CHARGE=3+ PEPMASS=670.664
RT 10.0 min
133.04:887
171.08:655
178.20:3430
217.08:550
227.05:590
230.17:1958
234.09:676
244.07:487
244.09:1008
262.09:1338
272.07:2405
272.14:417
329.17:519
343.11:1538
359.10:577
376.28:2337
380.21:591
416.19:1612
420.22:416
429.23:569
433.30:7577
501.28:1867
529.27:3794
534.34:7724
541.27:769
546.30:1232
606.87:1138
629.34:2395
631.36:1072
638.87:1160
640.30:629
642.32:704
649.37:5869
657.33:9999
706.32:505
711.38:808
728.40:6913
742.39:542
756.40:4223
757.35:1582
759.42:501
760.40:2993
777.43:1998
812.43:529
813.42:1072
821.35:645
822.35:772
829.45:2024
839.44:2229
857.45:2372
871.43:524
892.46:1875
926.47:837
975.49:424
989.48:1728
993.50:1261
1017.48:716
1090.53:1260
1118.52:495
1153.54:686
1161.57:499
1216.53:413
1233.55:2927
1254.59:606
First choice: RDGSLQVTC[Carbamidomethyl]TDQDTGK[TMT6plex]
Posterior probability: 99%
PTMs: carbamidomethylation on C9 and a TMT 6/10/11-plex tag on K16
Backbone bonds with an ion: 13 of 15
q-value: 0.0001
From protein: Heat shock 70 kDa protein 14 (Hspa14, Q99M31)
Assigned peaks:
133.04:887 <imm(C(cam))>
171.08:655 <unassigned>
178.20:3430 <unassigned>
217.08:550 <int TD>
227.05:590 <unassigned>
230.17:1958 <tag ion>
234.09:676 <int TC[Carbamidomethyl]-CO>
244.07:487 <int TC[Carbamidomethyl]-H2O>
244.09:1008 <int DQ>
262.09:1338 <int TC[Carbamidomethyl]>
272.07:2405 <unassigned>
272.14:417 <b2>
329.17:519 <b6++>
343.11:1538 <unassigned>
359.10:577 <unassigned>
376.28:2337 <y1>
380.21:591 <y5-H2O++>
416.19:1612 <b4>
420.22:416 <b8-H2O++>
429.23:569 <b8++>
433.30:7577 <y2>
501.28:1867 <a5>
529.27:3794 <b5>
534.34:7724 <y3>
541.27:769 <unassigned>
546.30:1232 <unassigned>
606.87:1138 <unassigned>
629.34:2395 <a6>
631.36:1072 <y4-H2O>
638.87:1160 <unassigned>
640.30:629 <b6-NH3>
642.32:704 <unassigned>
649.37:5869 <y4>
657.33:9999 <b6>
706.32:505 <unassigned>
711.38:808 <unassigned>
728.40:6913 <a7>
742.39:542 <unassigned>
756.40:4223 <b7>
757.35:1582 <unassigned>
759.42:501 <y5-H2O>
760.40:2993 <y5-NH3>
777.43:1998 <y5>
812.43:529 <unassigned>
813.42:1072 <unassigned>
821.35:645 <unassigned>
822.35:772 <unassigned>
829.45:2024 <a8>
839.44:2229 <b8-H2O>
857.45:2372 <b8>
871.43:524 <unassigned>
892.46:1875 <y6>
926.47:837 <unassigned>
975.49:424 <y7-H2O>
989.48:1728 <a9>
993.50:1261 <y7>
1017.48:716 <b9>
1090.53:1260 <a10>
1118.52:495 <b10>
1153.54:686 <y8>
1161.57:499 <unassigned>
1216.53:413 <b11-NH3>
1233.55:2927 <b11>
1254.59:606 <y9>

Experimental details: Sample species: Mus musculus. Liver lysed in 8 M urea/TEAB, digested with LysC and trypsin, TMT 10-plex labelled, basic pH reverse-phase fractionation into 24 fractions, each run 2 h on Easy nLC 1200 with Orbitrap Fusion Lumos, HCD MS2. Sample details: run type: fraction series; material: liver; genotype: Hlcs floxed; time: 24 h fasted; tmt mix: eGFP-injected control and iCre-injected Hlcs liver knockout; fraction: 1. The digest was prepared with trypsin. Mass spectrometer: Orbitrap Fusion Lumos. Fragmentation method: HCD.